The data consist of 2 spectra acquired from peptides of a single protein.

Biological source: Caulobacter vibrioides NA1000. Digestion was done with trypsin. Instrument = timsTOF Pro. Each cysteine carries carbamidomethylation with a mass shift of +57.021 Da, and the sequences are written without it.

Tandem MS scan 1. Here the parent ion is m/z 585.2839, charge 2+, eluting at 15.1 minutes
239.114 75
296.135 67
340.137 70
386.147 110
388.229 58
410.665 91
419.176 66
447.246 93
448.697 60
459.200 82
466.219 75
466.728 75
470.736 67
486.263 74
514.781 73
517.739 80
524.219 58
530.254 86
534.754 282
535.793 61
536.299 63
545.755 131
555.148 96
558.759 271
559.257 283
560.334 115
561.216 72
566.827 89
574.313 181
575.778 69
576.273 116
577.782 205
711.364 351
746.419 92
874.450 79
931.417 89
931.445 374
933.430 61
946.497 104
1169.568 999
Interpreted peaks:
388.229,y(3) +NVR
574.313,y(4) +W
711.364,y(5) +H
931.445,y(7) +GY
534.754,y(8) 2+ +H
239.114,b(2) +TH
296.135,b(3) +G
459.200,b(4) +Y
448.697,b(7) 2+ +HWN
576.273,precursor-H2O 2+
Putative IDs:
1) THGYHWNVR, near certain

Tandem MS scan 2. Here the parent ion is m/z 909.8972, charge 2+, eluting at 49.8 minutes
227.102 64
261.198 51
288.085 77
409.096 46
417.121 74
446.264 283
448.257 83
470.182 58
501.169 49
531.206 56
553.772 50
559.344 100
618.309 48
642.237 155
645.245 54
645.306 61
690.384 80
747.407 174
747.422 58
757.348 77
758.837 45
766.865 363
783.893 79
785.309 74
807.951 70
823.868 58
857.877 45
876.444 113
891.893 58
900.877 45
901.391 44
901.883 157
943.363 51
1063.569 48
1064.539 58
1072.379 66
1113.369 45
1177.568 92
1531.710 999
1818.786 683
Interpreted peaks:
446.264,y(4)
559.344,y(5) +I
690.384,y(6) +M
747.407,y(7) +G
876.444,y(8) +E
1177.568,y(10) +DW
1531.710,y(13) +PEQ
823.868,y(14) 2+ +D
288.085,b(3) +DGD
642.237,b(6) +PEQ
1072.379,b(9) +DWE
757.348,y(13)-H2O 2+
900.877,precursor-H2O 2+
901.391,precursor-NH3 2+
1818.786,precursor
227.102,int(PE)
785.309,int(PEQDWE)
Putative IDs:
1) DGDPEQDWEGMIGELK, near certain

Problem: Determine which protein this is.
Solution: Non-specific DNA-binding protein Dps/iron-binding ferritin-like antioxidant protein/ferroxidase (CCNA_02966, A0A0H3CBW7).

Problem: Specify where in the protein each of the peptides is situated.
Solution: THGYHWNVR (35-43), DGDPEQDWEGMIGELK (94-109).

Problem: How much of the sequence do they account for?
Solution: 25 of 159 amino acid residues (16%).